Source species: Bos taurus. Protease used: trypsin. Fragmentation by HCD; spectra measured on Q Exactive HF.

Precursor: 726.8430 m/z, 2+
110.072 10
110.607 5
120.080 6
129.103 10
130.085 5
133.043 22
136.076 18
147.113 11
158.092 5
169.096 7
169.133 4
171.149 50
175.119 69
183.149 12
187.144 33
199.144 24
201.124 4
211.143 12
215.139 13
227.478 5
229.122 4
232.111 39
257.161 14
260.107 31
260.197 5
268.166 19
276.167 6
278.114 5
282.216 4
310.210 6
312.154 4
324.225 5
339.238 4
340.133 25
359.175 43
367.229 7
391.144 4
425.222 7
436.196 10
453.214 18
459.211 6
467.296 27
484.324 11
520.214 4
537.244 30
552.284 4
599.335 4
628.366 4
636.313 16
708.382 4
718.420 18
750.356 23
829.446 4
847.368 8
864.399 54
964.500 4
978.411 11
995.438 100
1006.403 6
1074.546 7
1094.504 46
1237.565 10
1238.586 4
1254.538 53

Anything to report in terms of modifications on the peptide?
Yes. On the peptide: carbamidomethylation on C3 and carbamidomethylation on C10.

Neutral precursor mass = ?
1451.671 Da, found by subtracting 1.00728 from the m/z and multiplying the difference by 2.

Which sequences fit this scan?
VVC(+57.02)VMNNVTC(+57.02)TR
Conf.: secure, 99%

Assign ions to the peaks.
- y1, 175.119
- y2, 276.167
- y3, 436.196
- y4, 537.244
- y5, 636.313
- y6, 750.356
- y7, 864.399
- y8, 995.438
- y9, 1094.504
- y10, 1254.538
- b2, 199.144
- b3, 359.175
- y1-NH3, 158.092
- y4-NH3, 520.214
- y7-NH3, 847.368
- y8-NH3, 978.411
- a2, 171.149
- VT internal, 201.124
- VC(+57.02)-CO internal, 232.111
- VC(+57.02) internal, 260.107
- C(+57.02)VM internal, 391.144
- imm. C(cam), 133.043

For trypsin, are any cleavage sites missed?
There are none.

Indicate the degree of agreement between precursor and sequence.
+2.1 ppm, based on a calculated m/z of 726.8414.

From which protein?
Fatty acid-binding protein 5 (FABP5, P55052), residues 118 to 129.